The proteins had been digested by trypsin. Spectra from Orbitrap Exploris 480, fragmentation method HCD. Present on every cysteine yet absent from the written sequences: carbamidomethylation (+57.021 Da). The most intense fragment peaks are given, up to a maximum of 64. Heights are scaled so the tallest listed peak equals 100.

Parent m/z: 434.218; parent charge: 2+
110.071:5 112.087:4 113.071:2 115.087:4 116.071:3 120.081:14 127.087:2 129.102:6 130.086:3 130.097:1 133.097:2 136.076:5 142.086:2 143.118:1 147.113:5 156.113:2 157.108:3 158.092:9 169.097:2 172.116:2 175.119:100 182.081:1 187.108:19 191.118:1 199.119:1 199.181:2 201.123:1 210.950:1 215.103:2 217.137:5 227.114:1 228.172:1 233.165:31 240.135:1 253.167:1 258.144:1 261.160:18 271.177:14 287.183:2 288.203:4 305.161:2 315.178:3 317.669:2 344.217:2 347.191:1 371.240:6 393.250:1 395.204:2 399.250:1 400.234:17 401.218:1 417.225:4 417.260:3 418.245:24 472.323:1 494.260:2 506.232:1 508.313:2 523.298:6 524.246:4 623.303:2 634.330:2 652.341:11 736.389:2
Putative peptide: MLEFAEK [fairly high, 90%]
PTMs: none
Bonds covered: 5 of 6
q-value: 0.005
Ion assignments: 147.113 y1; 347.191 y3; 494.260 y4; 623.303 y5; 736.389 y6; 129.102 y1-H2O; 130.086 y1-NH3; 258.144 y2-H2O; 217.137 a2; 120.081 Imm-F